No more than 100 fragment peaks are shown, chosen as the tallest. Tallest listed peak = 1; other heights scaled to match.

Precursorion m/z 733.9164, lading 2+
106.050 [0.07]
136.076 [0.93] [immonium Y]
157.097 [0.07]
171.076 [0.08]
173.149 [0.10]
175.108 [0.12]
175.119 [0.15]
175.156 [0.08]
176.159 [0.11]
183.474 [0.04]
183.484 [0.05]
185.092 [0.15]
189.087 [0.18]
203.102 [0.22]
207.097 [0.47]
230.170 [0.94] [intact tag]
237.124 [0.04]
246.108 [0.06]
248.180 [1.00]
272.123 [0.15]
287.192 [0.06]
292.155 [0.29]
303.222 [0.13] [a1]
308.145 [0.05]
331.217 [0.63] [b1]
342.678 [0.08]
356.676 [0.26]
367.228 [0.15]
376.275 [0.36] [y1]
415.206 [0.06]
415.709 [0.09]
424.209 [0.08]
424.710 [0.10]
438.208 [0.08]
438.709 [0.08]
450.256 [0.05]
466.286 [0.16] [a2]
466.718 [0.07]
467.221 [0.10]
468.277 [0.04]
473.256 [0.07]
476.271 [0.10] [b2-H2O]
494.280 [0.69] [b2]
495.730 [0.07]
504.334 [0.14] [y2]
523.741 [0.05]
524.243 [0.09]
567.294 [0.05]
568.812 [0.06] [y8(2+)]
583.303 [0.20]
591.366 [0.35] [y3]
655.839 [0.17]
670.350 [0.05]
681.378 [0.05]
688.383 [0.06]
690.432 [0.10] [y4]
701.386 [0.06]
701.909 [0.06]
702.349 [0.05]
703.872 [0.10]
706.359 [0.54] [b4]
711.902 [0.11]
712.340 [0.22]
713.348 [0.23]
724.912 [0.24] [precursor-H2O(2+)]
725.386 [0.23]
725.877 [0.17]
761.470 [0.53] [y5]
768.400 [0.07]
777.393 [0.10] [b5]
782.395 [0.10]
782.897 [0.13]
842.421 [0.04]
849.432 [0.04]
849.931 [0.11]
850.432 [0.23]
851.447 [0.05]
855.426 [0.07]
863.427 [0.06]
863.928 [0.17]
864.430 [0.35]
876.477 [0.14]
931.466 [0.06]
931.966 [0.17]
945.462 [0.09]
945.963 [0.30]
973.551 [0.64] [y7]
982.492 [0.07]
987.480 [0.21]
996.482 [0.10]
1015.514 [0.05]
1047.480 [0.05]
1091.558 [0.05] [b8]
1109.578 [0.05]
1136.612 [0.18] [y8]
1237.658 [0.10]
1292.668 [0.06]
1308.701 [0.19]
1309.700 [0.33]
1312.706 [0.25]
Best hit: [TMT6plex]-TYPDAVSQK[TMT6plex]
Reliability: 99%
Modifications: a TMT 6/10/11-plex tag on the N-terminus and a TMT 6/10/11-plex tag on K9
Chemical formula: C60[13C]8H109N13[15N]2O20
Mass error: +0.0 ppm
Bonds covered: 7 of 8
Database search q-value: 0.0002
Order not shown by the fragments: P3-D4

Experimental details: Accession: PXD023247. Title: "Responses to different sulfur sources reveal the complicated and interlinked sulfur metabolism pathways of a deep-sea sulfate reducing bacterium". Sample origin: Oceanidesulfovibrio marinus. Sample conditions: run type: fraction series; strain: CS1; material: cells. Protease: trypsin. Note that the data were acquired on Q Exactive Plus with HCD fragmentation.